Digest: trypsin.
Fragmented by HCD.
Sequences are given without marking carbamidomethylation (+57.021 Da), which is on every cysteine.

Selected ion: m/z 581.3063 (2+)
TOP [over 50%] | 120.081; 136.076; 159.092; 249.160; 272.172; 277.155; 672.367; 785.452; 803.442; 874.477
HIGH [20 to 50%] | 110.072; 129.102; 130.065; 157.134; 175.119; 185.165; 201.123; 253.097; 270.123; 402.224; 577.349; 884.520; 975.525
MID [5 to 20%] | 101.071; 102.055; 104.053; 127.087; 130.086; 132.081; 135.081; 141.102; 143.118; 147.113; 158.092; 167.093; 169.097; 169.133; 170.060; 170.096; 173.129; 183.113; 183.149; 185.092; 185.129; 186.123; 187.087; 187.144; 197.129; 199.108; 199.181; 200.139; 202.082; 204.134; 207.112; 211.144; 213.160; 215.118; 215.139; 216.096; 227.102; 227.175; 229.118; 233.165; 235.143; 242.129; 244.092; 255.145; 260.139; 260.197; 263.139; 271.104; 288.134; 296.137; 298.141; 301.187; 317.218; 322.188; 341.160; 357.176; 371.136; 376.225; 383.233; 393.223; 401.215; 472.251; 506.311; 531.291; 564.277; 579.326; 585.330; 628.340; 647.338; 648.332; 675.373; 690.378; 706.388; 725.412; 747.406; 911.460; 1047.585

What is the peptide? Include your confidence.
WTAPEAIAFR
Reliability: 99%

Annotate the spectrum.
E immonium 102.055 | F immonium 120.081 | y(1)-NH3 158.092 | W immonium 159.092 | y(1) 175.119 | a(2) 260.139 | b(2)-H2O 270.123 | b(2) 288.134 | internal APE 298.141 | y(2) 322.188 | b(3)-H2O 341.160 | y(3) 393.223 | y(7)²⁺ 402.224 | y(4) 506.311 | y(5) 577.349 | y(6) 706.388 | y(7) 803.442 | y(8) 874.477 | y(9) 975.525
Likely co-fragmented peptide: IYVISLAEPR, 2+, precursor 580.84. Ions: y(2) 272.172 | b(2) 277.155 | b(3) 376.225 | y(3) 401.215 | y(4) 472.251 | y(6) 672.367 | y(7) 785.452 | y(8) 884.520 | y(9) 1047.585